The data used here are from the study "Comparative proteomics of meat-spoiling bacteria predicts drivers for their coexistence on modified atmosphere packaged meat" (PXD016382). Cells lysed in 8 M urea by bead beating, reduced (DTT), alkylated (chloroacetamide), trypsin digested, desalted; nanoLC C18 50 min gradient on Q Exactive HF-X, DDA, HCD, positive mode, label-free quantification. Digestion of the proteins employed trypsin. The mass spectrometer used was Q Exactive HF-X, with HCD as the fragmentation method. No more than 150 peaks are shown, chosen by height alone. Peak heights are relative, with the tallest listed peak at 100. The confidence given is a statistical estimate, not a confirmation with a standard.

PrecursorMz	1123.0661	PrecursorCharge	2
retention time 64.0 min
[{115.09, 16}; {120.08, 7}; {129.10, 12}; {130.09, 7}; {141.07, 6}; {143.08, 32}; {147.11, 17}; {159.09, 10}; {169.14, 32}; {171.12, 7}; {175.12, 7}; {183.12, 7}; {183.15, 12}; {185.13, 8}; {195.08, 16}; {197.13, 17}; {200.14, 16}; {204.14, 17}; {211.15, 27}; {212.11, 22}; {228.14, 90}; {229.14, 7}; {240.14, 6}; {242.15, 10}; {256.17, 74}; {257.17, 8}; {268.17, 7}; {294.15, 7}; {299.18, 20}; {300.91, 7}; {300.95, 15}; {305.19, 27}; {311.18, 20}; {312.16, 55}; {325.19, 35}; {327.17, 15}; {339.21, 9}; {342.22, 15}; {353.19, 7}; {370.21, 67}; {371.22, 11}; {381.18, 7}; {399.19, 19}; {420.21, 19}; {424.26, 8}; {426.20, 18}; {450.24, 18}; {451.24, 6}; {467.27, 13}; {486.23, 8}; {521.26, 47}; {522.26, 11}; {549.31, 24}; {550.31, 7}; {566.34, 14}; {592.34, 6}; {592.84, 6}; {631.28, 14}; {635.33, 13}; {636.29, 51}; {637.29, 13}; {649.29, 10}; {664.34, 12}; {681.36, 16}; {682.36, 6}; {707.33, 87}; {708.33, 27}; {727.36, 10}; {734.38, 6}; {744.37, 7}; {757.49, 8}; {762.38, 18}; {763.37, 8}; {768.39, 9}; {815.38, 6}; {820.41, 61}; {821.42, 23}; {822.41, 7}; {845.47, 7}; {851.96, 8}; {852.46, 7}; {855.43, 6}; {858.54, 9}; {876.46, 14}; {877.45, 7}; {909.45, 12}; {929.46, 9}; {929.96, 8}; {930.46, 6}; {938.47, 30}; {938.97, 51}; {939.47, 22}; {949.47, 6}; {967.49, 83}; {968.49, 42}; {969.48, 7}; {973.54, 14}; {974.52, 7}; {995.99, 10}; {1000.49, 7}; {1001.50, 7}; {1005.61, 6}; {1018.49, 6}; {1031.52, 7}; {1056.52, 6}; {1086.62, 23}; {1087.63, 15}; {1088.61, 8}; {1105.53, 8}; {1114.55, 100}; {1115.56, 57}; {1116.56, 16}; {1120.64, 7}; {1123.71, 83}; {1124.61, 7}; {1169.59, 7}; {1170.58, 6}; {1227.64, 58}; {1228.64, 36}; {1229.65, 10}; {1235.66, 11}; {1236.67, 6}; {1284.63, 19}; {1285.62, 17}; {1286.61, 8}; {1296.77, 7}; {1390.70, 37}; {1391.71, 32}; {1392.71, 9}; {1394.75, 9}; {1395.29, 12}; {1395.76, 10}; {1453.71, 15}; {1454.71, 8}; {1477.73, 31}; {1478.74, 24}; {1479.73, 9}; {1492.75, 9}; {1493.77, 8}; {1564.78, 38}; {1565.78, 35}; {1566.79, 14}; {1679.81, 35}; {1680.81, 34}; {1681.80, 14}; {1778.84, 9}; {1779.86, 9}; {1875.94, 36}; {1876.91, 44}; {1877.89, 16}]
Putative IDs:
* AALNPVDSSYLFFLADTDTGK	99%
Elemental formula: C102H153N23O34 | Calculated monoisotopic mass: 2244.0950 Da | Bond coverage: 19 of 20 | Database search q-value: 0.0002 | Source protein: Endolytic murein transglycosylase (mltG, A0AAW9K061) | Position in protein: 341-361 | Order taken from the database: none
What each peak is: 1114.55 y10; 228.14 LN internal; 707.33 y7; 967.49 y9; 256.17 b3; 370.21 b4; 820.41 y8; 1227.64 y11; 1115.56 y10 isotope; 312.16 PVD internal; 938.97 y17^2 isotope; 636.29 y6; 521.26 y5; 968.49 y9 isotope; 1564.78 y14; 1390.70 y12; 1875.94 y17; 1228.64 y11 isotope; 1565.78 y14 isotope; 1679.81 y15; 325.19 LNP internal; 1680.81 y15 isotope; 169.14 PV-28 internal; 1391.71 y12 isotope; 143.08 b2; 1477.73 y13; 938.47 y17^2; 305.19 y3; 708.33 y7 isotope; 549.31 b6-17; 1478.74 y13 isotope; 821.42 y8 isotope; 939.47 y17^2 2nd isotope; 212.11 NP internal; 299.18 ALN internal; 311.18 NPV internal; 399.19 PVDS internal; 420.21 y4; 426.20 NPVD internal; 450.24 b5-17; 147.11 y1; 197.13 PV internal; 204.14 y2; 200.14 LN-28 internal; 1116.56 y10 2nd isotope; 681.36 b7; 115.09 a2; 342.22 a4; 566.34 b6; 1566.79 y14 2nd isotope; 467.27 b5; 637.29 y6 isotope; 129.10 y1-18; 664.34 b7-17; 522.26 y5 isotope; 371.22 b4 isotope; 1229.65 y11 2nd isotope; 649.29 PVDSSY internal; 1479.73 y13 2nd isotope; 768.39 b8; 929.46 y17-18^2; 1392.71 y12 2nd isotope; 424.26 LNPV internal; 185.13 AL internal; 257.17 b3 isotope; 486.23 PVDSS internal; 929.96 y17-18^2 isotope; 130.09 y1-17; 229.14 LN internal isotope; 120.08 imm. F; 1000.49 b10-18; 1001.50 b10-18 isotope; 353.19 b4-17; 550.31 b6-17 isotope; 930.46 y17-18^2 2nd isotope; 949.47 y9-18; 855.43 b9; 1018.49 b10; 682.36 b7 isotope